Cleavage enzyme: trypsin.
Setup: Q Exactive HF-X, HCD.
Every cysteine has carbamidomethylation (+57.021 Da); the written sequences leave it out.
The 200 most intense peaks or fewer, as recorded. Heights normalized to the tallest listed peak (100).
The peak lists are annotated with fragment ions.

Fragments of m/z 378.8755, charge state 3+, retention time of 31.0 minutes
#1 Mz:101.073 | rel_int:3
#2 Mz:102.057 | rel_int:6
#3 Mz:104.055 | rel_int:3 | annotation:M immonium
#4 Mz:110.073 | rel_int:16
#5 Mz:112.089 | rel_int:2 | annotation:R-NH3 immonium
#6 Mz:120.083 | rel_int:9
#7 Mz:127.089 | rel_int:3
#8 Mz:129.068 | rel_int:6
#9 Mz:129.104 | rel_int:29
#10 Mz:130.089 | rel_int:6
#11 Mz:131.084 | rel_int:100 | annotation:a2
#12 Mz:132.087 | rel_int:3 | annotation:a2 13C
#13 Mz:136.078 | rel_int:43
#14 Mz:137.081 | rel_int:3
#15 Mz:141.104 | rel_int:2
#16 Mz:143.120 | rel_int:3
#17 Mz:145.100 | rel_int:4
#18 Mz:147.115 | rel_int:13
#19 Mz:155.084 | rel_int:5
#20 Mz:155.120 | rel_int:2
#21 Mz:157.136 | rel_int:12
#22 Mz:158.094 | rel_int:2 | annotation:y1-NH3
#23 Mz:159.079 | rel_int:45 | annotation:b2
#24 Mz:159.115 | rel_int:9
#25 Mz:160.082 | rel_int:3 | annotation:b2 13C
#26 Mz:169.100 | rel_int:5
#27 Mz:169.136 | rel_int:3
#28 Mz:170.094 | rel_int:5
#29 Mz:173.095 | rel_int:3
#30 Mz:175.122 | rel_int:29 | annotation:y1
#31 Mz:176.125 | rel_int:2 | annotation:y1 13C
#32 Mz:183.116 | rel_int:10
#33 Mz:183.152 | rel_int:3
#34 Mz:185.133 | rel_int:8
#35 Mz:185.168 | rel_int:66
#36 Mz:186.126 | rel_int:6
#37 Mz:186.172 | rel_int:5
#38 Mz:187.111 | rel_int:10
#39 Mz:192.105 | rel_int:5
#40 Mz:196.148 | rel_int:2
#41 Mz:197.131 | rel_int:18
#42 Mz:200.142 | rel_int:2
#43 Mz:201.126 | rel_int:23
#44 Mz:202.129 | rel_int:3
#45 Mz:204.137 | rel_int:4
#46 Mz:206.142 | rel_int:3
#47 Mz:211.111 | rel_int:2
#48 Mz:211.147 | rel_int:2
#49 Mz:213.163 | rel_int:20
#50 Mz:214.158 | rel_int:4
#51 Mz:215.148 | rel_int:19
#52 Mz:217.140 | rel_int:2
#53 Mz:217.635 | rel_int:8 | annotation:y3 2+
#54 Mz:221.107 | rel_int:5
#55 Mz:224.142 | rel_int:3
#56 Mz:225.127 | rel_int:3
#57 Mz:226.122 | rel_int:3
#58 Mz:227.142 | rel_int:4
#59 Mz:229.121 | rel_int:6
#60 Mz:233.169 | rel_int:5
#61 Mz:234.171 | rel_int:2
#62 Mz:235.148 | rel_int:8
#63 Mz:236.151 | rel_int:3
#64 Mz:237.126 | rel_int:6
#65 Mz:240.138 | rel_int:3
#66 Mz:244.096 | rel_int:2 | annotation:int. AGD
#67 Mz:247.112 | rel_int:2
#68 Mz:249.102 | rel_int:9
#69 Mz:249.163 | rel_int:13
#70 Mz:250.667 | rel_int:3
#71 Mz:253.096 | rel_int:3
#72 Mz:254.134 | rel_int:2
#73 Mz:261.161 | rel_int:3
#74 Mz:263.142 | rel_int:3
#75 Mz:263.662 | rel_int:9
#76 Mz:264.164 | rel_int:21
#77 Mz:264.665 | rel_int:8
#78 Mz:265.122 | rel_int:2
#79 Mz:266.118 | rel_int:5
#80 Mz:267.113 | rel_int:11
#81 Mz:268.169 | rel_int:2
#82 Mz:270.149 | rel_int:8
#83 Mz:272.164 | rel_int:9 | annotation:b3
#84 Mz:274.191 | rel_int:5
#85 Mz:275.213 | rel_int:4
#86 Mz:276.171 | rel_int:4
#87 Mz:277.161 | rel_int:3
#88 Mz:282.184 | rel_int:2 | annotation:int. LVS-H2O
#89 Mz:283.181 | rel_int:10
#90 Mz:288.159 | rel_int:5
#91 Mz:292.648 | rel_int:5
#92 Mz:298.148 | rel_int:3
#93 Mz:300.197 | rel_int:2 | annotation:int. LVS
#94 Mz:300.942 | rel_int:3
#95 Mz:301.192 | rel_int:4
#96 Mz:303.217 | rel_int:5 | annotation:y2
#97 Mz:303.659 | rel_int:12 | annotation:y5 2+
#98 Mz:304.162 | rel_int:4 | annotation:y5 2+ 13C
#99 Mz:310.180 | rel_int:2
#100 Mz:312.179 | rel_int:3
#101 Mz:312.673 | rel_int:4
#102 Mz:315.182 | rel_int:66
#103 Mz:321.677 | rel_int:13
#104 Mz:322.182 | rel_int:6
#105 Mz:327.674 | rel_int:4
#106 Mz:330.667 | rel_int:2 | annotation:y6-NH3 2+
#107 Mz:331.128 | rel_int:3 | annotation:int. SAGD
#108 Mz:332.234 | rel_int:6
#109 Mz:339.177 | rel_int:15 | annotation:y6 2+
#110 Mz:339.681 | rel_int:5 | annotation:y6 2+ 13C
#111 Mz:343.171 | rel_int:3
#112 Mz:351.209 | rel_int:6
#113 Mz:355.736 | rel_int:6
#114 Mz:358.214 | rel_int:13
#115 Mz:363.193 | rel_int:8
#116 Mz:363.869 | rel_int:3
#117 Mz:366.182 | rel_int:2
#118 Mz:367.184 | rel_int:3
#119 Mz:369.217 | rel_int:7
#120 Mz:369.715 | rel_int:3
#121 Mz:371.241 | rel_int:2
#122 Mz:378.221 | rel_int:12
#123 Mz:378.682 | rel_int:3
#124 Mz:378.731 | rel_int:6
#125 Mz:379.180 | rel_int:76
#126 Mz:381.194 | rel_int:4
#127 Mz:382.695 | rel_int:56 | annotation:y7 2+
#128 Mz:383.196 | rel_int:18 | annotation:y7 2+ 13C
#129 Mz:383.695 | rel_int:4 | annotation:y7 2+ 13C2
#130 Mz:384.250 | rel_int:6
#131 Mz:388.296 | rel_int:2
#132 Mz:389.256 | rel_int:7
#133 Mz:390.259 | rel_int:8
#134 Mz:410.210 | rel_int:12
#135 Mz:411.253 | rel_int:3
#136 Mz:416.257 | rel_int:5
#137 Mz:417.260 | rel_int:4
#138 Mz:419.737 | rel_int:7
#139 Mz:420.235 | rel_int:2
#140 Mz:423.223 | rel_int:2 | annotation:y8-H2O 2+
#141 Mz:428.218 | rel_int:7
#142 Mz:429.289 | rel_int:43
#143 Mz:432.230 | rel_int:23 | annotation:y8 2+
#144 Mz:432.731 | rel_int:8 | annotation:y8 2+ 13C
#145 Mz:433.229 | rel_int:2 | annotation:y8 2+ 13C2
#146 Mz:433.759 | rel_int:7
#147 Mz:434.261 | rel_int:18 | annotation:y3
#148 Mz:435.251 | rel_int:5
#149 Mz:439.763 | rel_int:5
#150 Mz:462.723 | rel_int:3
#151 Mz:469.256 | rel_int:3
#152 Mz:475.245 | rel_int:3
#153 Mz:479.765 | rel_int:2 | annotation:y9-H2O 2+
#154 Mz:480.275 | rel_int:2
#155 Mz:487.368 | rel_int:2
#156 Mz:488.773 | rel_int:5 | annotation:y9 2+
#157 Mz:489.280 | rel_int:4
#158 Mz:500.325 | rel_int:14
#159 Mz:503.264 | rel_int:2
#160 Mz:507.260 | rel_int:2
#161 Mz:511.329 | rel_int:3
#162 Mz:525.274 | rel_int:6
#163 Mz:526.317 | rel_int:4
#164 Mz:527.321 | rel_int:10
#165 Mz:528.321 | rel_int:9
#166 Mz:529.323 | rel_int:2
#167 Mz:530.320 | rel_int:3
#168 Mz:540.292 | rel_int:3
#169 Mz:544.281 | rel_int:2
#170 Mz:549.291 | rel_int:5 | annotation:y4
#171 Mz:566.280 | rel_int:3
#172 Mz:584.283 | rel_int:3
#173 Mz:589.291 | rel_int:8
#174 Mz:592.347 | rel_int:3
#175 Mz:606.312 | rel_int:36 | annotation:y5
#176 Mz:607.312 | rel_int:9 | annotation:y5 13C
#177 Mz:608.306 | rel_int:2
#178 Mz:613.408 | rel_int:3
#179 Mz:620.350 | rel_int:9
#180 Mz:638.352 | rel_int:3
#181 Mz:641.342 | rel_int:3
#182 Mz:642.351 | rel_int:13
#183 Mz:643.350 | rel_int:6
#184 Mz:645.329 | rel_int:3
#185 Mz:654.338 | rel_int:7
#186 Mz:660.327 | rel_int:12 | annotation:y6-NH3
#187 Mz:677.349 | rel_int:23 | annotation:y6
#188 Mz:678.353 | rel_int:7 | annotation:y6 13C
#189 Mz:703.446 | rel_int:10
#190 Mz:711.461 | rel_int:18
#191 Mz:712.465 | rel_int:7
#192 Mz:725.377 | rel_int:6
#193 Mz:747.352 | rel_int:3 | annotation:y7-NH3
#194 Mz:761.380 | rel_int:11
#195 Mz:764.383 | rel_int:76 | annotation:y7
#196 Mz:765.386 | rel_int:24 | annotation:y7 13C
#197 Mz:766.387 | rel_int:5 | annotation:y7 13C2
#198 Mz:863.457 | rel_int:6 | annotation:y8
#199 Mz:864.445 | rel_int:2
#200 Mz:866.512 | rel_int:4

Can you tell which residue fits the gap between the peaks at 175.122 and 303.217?
The gap amounts to 128.095; the matching residue is lysine (K) at residue mass 128.095.

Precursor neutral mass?
The neutral mass is 1133.605 Da, from (m/z − 1.00728) × 3.

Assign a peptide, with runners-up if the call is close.
- SALVSAGDMKR [99%]